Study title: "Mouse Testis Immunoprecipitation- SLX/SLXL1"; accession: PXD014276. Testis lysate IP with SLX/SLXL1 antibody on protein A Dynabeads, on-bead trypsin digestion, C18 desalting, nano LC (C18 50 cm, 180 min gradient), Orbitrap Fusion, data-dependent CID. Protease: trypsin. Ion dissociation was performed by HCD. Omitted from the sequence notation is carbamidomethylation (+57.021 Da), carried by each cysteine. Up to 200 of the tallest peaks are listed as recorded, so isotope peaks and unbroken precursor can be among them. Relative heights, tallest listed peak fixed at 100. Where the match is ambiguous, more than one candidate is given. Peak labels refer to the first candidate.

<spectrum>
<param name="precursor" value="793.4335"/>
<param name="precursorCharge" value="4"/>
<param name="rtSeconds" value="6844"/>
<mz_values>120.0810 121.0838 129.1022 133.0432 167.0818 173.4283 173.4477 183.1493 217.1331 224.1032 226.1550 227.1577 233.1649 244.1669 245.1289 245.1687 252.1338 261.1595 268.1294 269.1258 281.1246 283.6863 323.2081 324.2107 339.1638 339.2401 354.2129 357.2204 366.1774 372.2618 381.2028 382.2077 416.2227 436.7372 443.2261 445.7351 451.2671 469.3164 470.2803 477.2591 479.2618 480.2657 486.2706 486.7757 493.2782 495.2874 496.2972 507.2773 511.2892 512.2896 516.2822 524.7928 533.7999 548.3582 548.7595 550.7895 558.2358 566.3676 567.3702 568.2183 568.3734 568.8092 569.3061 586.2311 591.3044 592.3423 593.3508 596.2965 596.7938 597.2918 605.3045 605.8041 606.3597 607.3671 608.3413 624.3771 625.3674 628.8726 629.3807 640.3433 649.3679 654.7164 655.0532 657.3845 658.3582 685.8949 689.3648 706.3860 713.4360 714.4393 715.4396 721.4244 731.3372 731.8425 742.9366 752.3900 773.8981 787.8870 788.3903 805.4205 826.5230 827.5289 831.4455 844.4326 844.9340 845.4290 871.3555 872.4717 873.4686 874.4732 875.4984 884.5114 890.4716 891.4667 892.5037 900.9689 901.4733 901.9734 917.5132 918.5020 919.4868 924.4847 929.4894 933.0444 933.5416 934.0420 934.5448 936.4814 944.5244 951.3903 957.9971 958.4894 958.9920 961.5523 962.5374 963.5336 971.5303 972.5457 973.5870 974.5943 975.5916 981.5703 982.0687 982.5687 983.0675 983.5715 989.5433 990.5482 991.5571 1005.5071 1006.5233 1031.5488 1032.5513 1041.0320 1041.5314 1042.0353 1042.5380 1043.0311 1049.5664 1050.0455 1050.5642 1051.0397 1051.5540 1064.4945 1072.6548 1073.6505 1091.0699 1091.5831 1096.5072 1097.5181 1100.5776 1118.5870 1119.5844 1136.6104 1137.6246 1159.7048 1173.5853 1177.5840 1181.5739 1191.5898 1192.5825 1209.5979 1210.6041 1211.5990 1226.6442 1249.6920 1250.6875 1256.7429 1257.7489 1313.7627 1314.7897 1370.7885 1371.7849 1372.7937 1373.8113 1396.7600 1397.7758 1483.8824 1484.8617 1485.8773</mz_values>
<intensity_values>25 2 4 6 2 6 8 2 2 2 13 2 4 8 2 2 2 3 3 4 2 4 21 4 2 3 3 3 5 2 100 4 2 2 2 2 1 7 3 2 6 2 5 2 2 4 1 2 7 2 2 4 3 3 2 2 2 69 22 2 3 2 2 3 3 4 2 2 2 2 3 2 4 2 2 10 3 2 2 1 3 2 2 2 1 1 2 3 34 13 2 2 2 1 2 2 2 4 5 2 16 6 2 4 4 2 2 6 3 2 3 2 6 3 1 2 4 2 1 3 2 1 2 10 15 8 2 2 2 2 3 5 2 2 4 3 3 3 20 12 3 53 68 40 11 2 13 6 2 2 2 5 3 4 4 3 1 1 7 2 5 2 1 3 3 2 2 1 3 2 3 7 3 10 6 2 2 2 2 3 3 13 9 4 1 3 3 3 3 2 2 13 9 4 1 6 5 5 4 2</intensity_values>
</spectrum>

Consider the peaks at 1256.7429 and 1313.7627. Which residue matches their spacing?
Here the gap is 57.0198, a match for glycine (G) with its residue mass of 57.0215.

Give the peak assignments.
244.1669 y2 +PK
372.2618 y3 +K
469.3164 y4 +P
566.3676 y5 +P
283.6863 y5²⁺
713.4360 y6 +F
357.2204 y6²⁺
826.5230 y7 +I
973.5870 y8 +F
1072.6548 y9 +V
1159.7048 y10 +S
1256.7429 y11 +P
628.8726 y11²⁺
1313.7627 y12 +G
657.3845 y12²⁺
1370.7885 y13 +G
685.8949 y13²⁺
1483.8824 y14 +L
495.2874 y14³⁺
884.5114 y17²⁺ +GNI
933.0444 y18²⁺ +P
981.5703 y19²⁺ +P
654.7164 y19³⁺
339.2401 b3 +IPK
624.3771 b6 +PST
721.4244 b7 +P
875.4984 b9 +PG
962.5374 b10 +S
1049.5664 b11 +S
1209.5979 b12 +C
605.3045 b12²⁺
787.8870 b16²⁺
844.4326 b17²⁺ +I
900.9689 b18²⁺ +L
929.4894 b19²⁺ +G
957.9971 b20²⁺ +G
1006.5233 b21²⁺ +P
1050.0455 b22²⁺ +S
129.1022 y1-H2O
226.1550 y2-H2O
972.5457 y19-H2O²⁺
606.3597 b6-H2O
944.5244 b10-H2O
1031.5488 b11-H2O
516.2822 b11-H2O²⁺
1191.5898 b12-H2O
1192.5825 b12-NH3
596.2965 b12-H2O²⁺
596.7938 b12-NH3²⁺
1041.0320 b22-H2O²⁺
1091.0699 b23-NH3²⁺
183.1493 a2
934.5448 a10
217.1331 internal-FP-CO
233.1649 internal-FI-CO
245.1289 internal-FP
252.1338 internal-PPG
261.1595 internal-FI
269.1258 internal-PGN
323.2081 internal-PKP
366.1774 internal-PPGN
382.2077 internal-PGNI
470.2803 internal-FPPK
479.2618 internal-PPGNI
511.2892 internal-PKPST
586.2311 internal-PPGSSC
608.3413 internal-PKPSTP
120.0810 imm F
133.0432 imm C(cam)
121.0838 imm F 13C
227.1577 y2-H2O 13C
245.1687 y2 13C
324.2107 internal-PKP 13C
480.2657 internal-PPGNI 13C
512.2896 internal-PKPST 13C
567.3702 y5 13C
568.3734 y5 13C2
597.2918 b12-NH3²⁺ 13C
605.8041 b12²⁺ 13C
607.3671 b6-H2O 13C
655.0532 y19³⁺ 13C
714.4393 y6 13C
715.4396 y6 13C2
788.3903 b16²⁺ 13C
827.5289 y7 13C
844.9340 b17²⁺ 13C
845.4290 b17²⁺ 13C2
901.4733 b18²⁺ 13C
901.9734 b18²⁺ 13C2
933.5416 y18²⁺ 13C
934.0420 y18²⁺ 13C2
963.5336 b10 13C
974.5943 y8 13C
975.5916 y8 13C2
982.0687 y19²⁺ 13C
982.5687 y19²⁺ 13C2
983.0675 y19²⁺ 13C3
1032.5513 b11-H2O 13C
1041.5314 b22-H2O²⁺ 13C
1042.0353 b22-H2O²⁺ 13C2
1042.5380 b22-H2O²⁺ 13C3
1050.5642 b11 13C
1073.6505 y9 13C
1210.6041 b12 13C
1211.5990 b12 13C2
1257.7489 y11 13C
1371.7849 y13 13C
1372.7937 y13 13C2

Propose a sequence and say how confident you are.
IPKPSTPPGSSCPPGNILGGPSVFIFPPKPK
How sure: confident, 99%
Other candidates: none found

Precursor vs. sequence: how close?
Theory gives m/z 793.4322; the error is then +1.6 ppm.

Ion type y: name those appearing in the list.
y2, y3, y4, y5, y6, y7, y8, y9, y10, y11, y12, y13, y14, y17, y18 and y19.